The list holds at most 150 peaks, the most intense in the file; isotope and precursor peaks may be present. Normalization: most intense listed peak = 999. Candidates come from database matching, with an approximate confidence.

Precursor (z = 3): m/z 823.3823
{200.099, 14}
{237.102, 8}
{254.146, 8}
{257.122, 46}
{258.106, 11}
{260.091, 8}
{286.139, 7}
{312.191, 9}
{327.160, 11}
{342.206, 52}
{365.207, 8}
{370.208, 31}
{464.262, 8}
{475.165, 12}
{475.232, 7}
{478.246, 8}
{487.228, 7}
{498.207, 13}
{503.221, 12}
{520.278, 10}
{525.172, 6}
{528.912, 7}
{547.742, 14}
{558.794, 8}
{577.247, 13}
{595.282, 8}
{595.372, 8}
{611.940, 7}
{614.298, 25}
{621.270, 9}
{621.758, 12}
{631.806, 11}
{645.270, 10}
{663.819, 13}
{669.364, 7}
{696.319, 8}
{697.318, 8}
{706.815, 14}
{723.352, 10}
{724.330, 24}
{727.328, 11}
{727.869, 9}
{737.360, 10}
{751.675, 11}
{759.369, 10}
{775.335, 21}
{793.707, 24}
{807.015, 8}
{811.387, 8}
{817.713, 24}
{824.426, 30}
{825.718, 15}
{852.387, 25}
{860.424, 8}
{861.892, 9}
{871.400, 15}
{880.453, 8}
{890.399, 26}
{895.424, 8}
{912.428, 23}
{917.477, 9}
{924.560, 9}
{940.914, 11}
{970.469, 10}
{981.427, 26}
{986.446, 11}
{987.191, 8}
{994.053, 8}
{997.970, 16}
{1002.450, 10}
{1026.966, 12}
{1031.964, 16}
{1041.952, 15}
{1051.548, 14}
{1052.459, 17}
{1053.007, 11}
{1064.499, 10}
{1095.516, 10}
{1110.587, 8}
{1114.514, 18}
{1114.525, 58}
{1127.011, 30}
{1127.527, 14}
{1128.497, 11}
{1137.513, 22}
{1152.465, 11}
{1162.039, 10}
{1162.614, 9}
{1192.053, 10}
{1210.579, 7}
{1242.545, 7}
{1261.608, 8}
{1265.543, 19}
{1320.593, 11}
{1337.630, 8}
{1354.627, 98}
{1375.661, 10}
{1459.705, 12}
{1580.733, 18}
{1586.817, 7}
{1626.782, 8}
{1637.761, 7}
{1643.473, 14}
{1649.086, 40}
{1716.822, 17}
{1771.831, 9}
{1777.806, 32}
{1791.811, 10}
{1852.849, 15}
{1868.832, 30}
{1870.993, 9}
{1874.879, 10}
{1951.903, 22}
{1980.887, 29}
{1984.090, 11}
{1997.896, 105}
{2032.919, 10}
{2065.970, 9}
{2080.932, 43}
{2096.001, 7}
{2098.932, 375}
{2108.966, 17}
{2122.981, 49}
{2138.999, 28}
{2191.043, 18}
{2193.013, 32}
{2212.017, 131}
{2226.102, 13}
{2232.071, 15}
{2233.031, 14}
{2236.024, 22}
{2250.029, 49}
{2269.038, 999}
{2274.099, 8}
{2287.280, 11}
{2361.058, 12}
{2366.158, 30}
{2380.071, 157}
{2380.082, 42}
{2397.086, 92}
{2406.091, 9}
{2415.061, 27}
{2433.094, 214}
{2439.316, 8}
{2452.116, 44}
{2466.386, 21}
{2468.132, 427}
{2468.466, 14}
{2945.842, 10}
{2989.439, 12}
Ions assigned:
b2: 200.099
b3: 257.122
y2-H2O: 258.106
b4: 370.208
y10++: 614.298
y12++: 737.360
y6-NH3: 775.335
p-NH3+++: 817.713
y7-H2O: 871.400
b18-NH3++: 1031.964
y9: 1114.525
y10-NH3: 1210.579
b12: 1354.627
y13: 1586.817
b16: 1791.811
y15: 1868.832
y16-NH3: 1980.887
y16: 1997.896
y17-H2O: 2080.932
y17: 2098.932
b19: 2193.013
y18: 2212.017
y19: 2269.038
y20-NH3: 2380.071
y20: 2397.086
p: 2468.132
Likeliest peptide: AQGLTEEDIVFLPQPDKC[Carbamidomethyl]IQE, carrying a calcium ion in place of two protons (+37.947 Da) at an undetermined site (confidence 90%)
Source protein: Prostaglandin-H2 D-isomerase (Ptgds, O09114)
Protein's organism: Mus musculus
Neutral mass: 2467.125 Da

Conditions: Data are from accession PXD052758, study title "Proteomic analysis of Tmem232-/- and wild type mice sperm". Sample: Mus musculus. The sample: material: sperm from caudal epididymis; time: 8 weeks old; multiplexed genotypes: Tmem232 knockout and wild type. Cleavage enzyme: trypsin. Spectra from timsTOF Pro. Fragments with a clear isotope pattern were recalculated as singly charged ions.